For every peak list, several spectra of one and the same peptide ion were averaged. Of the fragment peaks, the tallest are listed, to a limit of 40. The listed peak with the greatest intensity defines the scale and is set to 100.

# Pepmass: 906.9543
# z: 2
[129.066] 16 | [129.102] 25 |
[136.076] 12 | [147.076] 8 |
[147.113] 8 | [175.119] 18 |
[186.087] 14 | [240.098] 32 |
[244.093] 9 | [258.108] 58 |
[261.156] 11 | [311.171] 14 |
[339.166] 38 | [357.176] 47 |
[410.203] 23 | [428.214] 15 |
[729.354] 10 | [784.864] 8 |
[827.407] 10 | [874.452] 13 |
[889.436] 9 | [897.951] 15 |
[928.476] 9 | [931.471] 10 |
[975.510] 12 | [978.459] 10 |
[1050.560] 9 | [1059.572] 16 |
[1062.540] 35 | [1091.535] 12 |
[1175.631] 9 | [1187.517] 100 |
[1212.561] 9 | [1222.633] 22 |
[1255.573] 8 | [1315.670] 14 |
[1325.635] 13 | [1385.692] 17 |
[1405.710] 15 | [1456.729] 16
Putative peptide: EQVAYYKEDEKGQIL [99%]
Chemical formula: C81H125N19O28; Explained intensity: 46%; Protein's organism: Escherichia coli; Order not fixed by the main ion series: E1-Q2, E8-Q13
Fragment annotation:
136.08,immonium Y
186.09,int(GQ)
240.10,b2-H2O
258.11,b2
339.17,b3-H2O
357.18,b3
410.20,b4-H2O
428.21,b4
784.86,b13++
897.95,parent-H2O++
931.47,y8
1059.57,y9
1222.63,y10
1385.69,y11
1456.73,y12

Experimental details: This one is from Escherichia coli. MS/MS fragmentation: HCD.